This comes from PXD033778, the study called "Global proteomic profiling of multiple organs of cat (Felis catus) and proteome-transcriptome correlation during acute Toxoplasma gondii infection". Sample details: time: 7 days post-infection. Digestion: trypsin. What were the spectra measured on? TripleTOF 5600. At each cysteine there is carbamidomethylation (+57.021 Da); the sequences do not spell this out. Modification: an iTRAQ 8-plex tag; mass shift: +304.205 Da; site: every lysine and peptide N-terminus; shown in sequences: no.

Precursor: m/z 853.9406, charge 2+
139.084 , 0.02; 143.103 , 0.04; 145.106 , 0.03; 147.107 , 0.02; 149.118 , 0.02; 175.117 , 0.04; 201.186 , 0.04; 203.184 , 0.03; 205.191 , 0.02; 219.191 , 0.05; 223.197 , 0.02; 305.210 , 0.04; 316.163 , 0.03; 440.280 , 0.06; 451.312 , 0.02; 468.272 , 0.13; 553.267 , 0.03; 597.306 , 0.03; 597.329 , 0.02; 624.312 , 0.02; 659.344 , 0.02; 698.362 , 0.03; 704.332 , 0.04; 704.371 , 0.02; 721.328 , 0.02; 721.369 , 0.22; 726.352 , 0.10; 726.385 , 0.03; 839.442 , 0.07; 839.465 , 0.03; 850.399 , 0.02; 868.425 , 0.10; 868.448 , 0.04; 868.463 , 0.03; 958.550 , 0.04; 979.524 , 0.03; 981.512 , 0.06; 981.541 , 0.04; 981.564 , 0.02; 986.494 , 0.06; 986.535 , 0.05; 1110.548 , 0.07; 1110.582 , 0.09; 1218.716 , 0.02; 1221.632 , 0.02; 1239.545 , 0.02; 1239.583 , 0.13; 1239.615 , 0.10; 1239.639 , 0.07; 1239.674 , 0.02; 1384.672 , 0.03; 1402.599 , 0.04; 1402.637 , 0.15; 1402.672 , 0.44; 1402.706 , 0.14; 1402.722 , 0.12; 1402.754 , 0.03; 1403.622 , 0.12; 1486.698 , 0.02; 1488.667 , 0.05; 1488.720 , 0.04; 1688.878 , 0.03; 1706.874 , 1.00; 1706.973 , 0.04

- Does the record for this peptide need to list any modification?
  None.

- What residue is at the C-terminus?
  Arginine, R.

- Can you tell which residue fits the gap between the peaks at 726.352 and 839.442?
  A gap of 113.090 fits leucine or isoleucine (L/I), residue mass 113.084.

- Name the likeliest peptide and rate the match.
  YEELFPAFSGSR, probability 99%

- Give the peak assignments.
  175.12 → y1+
553.27 → y5+
624.31 → y6+
721.37 → y7+
868.43 → y8+
981.51 → y9+
1110.55 → y10+
1239.62 → y11+
468.27 → b1+
597.33 → b2+
726.35 → b3+
839.44 → b4+
986.49 → b5+
704.33 → y7-NH3+
850.40 → y8-H2O+
440.28 → a1+
698.36 → a3+
316.16 → internal FPA
305.21 → cleaved tag

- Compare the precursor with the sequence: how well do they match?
  m/z calculated: 853.9382. Resulting error: +2.8 ppm.

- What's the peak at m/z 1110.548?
  Ion: y10+. m/z: 1110.548. Corresponds to the last 10 residues (ELFPAFSGSR), charge 1+.

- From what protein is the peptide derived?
  NSF attachment protein alpha (NAPA, A0ABI8AB29), residues 238 to 249.

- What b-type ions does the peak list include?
  b1, b2, b3, b4 and b5.